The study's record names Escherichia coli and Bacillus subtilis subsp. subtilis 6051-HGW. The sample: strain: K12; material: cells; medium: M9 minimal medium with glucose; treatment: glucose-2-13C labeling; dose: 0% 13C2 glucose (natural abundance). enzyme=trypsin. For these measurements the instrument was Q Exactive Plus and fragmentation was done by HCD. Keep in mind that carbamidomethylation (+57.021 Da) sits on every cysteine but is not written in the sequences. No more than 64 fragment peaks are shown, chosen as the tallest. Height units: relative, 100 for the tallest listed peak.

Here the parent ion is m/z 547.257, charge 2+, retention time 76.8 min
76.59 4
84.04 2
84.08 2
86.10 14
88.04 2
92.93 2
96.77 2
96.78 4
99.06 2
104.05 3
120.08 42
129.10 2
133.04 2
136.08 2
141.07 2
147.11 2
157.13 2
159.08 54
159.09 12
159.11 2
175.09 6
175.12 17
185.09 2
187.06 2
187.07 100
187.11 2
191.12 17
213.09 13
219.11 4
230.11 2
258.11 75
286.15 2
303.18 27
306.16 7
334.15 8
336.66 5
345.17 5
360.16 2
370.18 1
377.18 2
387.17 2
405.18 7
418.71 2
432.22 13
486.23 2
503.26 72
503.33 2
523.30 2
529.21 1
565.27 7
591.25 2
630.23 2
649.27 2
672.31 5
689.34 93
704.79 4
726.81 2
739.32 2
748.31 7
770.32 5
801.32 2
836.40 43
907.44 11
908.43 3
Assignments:
175.12: y1
303.18: y2
432.22: y3
503.26: y4
689.34: y5
345.17: y5^2
836.40: y6
418.71: y6^2
907.44: y7
187.07: b2
258.11: b3
405.18: b4
591.25: b5
286.15: y2-NH3
486.23: y4-NH3
672.31: y5-NH3
336.66: y5-NH3^2
387.17: b4-H2O
88.04: a1
159.08: a2
230.11: a3
377.18: a4
191.12: int(AF-CO)
219.11: int(AF)
306.16: int(FW-CO)
334.15: int(FW)
84.04: E-H2O immonium
120.08: F immonium
159.09: W immonium
Ranked matches:
#1 DAAFWAEQR [confident, 99%]
Molecular formula: C49H68N14O15; Calculated mass: 1092.4989 Da; Explained intensity: 85%; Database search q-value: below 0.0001; Organism: Escherichia coli; Measured neutral mass: 1092.499 Da; Order taken from the database: D1-A2